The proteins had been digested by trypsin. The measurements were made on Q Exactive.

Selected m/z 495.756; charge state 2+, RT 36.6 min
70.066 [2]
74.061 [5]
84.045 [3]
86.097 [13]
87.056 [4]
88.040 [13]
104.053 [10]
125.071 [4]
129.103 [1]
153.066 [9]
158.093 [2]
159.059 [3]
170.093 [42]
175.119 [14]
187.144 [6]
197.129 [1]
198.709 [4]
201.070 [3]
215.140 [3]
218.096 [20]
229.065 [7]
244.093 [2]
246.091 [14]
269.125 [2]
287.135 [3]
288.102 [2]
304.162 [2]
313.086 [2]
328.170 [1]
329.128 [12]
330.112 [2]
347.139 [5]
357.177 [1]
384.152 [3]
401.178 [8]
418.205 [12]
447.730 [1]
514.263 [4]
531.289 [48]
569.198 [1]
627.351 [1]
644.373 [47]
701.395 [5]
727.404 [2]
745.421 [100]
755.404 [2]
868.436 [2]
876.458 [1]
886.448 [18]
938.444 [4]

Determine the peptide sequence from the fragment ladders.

With m/z 495.756 and charge 2+, the precursor has a neutral mass of 989.497 Da.

y ladder, starting at 19.018 for water plus a proton, read from the C-terminus:
y1 175.119: +156.101 = R
y2 304.162: +129.043 = E
y3 418.205: +114.043 = N
y4 531.289: +113.084 = L/I
y5 644.373: +113.084 = L/I
y6 745.421: +101.048 = T
y7 876.458: +131.037 = M
MH+ exceeds the last y ion by 114.05, corresponding to N

b series, read from the N-terminus, starting from a proton (1.007):
b2 246.091: +245.084 = a gap (could be M + N, in either order)
b3 347.139: +101.048 = T

With a calculated mass of 989.496 Da, NMTILNER is the matched peptide. Telling L from I takes more than these masses.

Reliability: 99%
Fragment ions:
| m/z | ion |
|---|---|
| 175.12 | y(1) |
| 304.16 | y(2) |
| 418.21 | y(3) |
| 531.29 | y(4) |
| 644.37 | y(5) |
| 745.42 | y(6) |
| 876.46 | y(7) |
| 246.09 | b(2) |
| 347.14 | b(3) |
| 158.09 | y(1)-NH3 |
| 287.14 | y(2)-NH3 |
| 401.18 | y(3)-NH3 |
| 514.26 | y(4)-NH3 |
| 627.35 | y(5)-NH3 |
| 727.40 | y(6)-H2O |
| 229.07 | b(2)-NH3 |
| 329.13 | b(3)-H2O |
| 330.11 | b(3)-NH3 |
| 87.06 | a(1) |
| 218.10 | a(2) |
| 187.14 | int TI-CO |
| 197.13 | int TI-H2O |
| 215.14 | int TI |
| 244.09 | int NE |
| 357.18 | int LNE |
| 74.06 | T immonium |
| 84.05 | E-H2O immonium |
| 86.10 | L/I immonium |
| 104.05 | M immonium |